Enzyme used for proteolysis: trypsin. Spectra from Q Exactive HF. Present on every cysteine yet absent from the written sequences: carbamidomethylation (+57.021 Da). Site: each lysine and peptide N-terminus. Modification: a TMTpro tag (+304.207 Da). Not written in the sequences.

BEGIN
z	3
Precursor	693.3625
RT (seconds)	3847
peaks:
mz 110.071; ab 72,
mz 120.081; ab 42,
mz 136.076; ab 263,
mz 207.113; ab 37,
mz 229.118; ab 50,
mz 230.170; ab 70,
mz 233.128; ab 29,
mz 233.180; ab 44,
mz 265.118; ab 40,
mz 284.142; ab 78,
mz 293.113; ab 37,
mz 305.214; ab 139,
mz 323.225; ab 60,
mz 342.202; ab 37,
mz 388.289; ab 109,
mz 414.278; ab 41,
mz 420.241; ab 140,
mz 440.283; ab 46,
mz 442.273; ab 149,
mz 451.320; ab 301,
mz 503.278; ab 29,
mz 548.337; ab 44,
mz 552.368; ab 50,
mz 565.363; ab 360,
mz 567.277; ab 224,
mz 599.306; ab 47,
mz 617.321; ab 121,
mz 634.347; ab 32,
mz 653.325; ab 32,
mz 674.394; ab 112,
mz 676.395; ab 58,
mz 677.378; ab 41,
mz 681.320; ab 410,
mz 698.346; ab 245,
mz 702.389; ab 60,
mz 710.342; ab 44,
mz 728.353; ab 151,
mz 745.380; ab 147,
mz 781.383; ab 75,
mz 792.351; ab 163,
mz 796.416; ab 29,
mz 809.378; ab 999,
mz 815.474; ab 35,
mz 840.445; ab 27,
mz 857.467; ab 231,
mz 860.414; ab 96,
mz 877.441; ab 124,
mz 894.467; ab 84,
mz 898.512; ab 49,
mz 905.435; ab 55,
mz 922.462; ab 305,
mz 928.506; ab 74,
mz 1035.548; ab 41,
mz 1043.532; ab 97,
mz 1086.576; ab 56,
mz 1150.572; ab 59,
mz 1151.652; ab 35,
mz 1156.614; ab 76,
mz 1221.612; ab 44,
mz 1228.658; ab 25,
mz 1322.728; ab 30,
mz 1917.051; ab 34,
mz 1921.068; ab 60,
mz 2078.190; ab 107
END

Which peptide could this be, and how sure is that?
DM[Oxidation]NQILDAYENK
Posterior probability: 99%

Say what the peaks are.
y1 at 451.320 | y2 at 565.363 | y4 at 857.467 | y5 at 928.506 | y6 at 1043.532 | y7 at 1156.614 | b1 at 420.241 | b2 at 567.277 | b3 at 681.320 | b4 at 809.378 | b5 at 922.462 | b6 at 1035.548 | b7 at 1150.572 | b8 at 1221.612 | y2-17 at 548.337 | y3-18 at 676.395 | y3-17 at 677.378 | y4-17 at 840.445 | b2-64 at 503.278 | b3-64 at 617.321 | b4-64 at 745.380 | b4-17 at 792.351 | b5-17 at 905.435 | b7-64 at 1086.576 | a3 at 653.325 | a4 at 781.383 | a5 at 894.467 | LD internal at 229.118 | YE-28 internal at 265.118 | YE internal at 293.113 | ILD internal at 342.202 | immonium Y at 136.076 | whole tag at 305.214